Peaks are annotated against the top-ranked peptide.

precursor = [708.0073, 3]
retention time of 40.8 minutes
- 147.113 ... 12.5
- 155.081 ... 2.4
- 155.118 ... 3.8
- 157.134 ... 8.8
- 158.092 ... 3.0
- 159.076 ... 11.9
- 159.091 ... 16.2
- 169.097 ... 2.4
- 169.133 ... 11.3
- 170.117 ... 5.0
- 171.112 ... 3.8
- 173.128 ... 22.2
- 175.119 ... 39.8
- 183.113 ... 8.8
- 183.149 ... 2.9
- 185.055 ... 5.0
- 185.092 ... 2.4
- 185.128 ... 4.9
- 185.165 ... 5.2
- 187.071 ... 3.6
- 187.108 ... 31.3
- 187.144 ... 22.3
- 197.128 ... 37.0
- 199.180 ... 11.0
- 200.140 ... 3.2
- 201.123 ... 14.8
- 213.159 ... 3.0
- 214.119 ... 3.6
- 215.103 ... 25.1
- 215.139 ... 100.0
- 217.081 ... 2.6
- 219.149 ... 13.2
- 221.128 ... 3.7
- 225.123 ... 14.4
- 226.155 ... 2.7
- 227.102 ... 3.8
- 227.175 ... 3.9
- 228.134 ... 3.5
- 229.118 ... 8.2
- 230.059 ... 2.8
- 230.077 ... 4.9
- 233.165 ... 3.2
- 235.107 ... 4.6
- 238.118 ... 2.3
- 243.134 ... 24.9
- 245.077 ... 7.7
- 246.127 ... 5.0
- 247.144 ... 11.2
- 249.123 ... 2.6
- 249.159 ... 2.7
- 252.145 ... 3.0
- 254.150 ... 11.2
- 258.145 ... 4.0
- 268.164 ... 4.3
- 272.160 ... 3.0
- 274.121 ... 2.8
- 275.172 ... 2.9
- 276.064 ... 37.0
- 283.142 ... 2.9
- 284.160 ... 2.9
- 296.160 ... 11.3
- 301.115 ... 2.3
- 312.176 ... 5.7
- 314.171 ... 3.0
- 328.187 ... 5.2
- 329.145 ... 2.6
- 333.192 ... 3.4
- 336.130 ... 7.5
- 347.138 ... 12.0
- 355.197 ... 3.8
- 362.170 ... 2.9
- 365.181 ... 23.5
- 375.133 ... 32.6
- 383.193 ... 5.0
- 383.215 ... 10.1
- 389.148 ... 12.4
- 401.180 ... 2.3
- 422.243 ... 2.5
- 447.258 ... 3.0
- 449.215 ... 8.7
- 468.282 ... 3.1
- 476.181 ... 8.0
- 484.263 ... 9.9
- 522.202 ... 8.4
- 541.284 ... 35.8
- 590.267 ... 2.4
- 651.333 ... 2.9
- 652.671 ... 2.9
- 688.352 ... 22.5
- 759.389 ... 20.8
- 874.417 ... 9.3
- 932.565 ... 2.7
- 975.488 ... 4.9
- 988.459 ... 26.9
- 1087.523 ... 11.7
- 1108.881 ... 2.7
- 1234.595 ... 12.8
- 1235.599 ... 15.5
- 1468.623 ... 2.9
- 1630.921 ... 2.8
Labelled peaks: y1-17 at 158.09 | y1 at 175.12 | a2 at 215.14 | b2-18 at 225.12 | b2 at 243.13 | internal LAS-18 at 254.15 | internal LAS at 272.16 | b3-18 at 296.16 | internal NDA at 301.12 | y2 at 312.18 | b3 at 314.17 | internal VND at 329.15 | internal DVF at 362.17 | internal C(+57.02)DV at 375.13 | b4-18 at 383.19 | y3 at 383.22 | internal LC(+57.02)D at 389.15 | internal SLC(+57.02)D at 476.18 | y4 at 484.26 | internal C(+57.02)DVF at 522.20 | y5 at 541.28 | y6 at 688.35 | y7 at 759.39 | y8 at 874.42 | y9 at 988.46 | y10 at 1087.52 | y11 at 1234.60 | y11 isotope at 1235.60
First choice: ELASLC(+57.02)DVFVNDAFGTAHR 99%
Mods: carbamidomethylation on C6
Molecular formula: C92H140N26O30S
Theoretical neutral mass: 2120.9949 Da
Precursor mass error: +2.4 ppm
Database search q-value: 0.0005
From protein: Phosphoglycerate kinase (pgk, A0A2N5PJP6)
Precursor neutral mass: 2121.000 Da

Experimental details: Protein cleavage by trypsin. Instrument: Q Exactive, HCD.